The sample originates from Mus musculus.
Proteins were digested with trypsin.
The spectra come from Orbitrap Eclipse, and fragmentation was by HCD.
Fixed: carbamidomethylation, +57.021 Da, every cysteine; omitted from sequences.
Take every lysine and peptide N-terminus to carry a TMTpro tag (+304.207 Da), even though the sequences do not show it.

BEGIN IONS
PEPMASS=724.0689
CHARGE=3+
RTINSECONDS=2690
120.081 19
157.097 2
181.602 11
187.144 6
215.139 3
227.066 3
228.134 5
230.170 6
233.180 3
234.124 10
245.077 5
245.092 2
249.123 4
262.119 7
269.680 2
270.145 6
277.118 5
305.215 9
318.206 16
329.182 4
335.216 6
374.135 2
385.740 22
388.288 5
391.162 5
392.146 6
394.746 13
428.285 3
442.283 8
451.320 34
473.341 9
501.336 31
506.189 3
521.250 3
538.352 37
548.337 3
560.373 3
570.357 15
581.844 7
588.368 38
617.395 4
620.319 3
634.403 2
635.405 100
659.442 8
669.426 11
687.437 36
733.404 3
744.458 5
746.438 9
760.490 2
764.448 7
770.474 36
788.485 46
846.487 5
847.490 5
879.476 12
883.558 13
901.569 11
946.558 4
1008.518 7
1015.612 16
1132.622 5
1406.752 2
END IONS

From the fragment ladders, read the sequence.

For the precursor at m/z 724.0689 in charge state 3+, the neutral mass is 2169.185 Da.

The y ions, taken from the C-terminus, build up from water plus a proton (19.018):
y1 451.320: +432.302 = K(+304.21)
y2 538.352: +87.032 = S
y3 635.405: +97.053 = P
y4 764.448: +129.043 = E
y5 879.476: +115.028 = D
y6 1008.518: +129.042 = E
Whole peptide (MH+) minus the last y ion: 1161.67 = an open gap

We read the b series from the N-terminus, starting from a proton (1.007):
b2 501.336: +500.329 = maybe P + V, after taking off the terminal +304.21; order not shown
b3 588.368: +87.032 = S
b4 687.437: +99.069 = V
b5 788.485: +101.048 = T
b6 901.569: +113.084 = L/I
b7 1015.612: +114.043 = N
b? 1406.752: +391.140 = an open gap

Across the two ladders, b 1015.612 to the complement of y 1008.518: 147.07 = F

The steps fix {500.329}SVTLNFEDEPSK, where a mass stands for residues that they leave open. Read L as L or I.

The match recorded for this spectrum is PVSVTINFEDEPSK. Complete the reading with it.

500.329 Da is (+304.21)-PV, whose residues add up to 500.328.
Peptide mass: 2169.181 Da (calculated).

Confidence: confident
Peaks accounted for:
| m/z | ion |
|---|---|
| 451.32 | y1 |
| 538.35 | y2 |
| 269.68 | y2^2+ |
| 635.41 | y3 |
| 318.21 | y3^2+ |
| 764.45 | y4 |
| 879.48 | y5 |
| 1008.52 | y6 |
| 501.34 | b2 |
| 588.37 | b3 |
| 687.44 | b4 |
| 788.49 | b5 |
| 901.57 | b6 |
| 1015.61 | b7 |
| 1406.75 | b10 |
| 617.40 | y3-18 |
| 746.44 | y4-18 |
| 570.36 | b3-18 |
| 669.43 | b4-18 |
| 770.47 | b5-18 |
| 883.56 | b6-18 |
| 473.34 | a2 |
| 560.37 | a3 |
| 659.44 | a4 |
| 760.49 | a5 |
| 187.14 | TI-28 internal |
| 215.14 | TI internal |
| 227.07 | ED-18 internal |
| 228.13 | IN internal |
| 234.12 | NF-28 internal |
| 245.08 | ED internal |
| 249.12 | FE-28 internal |
| 262.12 | NF internal |
| 277.12 | FE internal |
| 329.18 | TIN internal |
| 374.14 | FED-18 internal |
| 391.16 | NFE internal |
| 392.15 | FED internal |
| 506.19 | NFED internal |
| 120.08 | Imm-F |
| 305.22 | cleaved tag |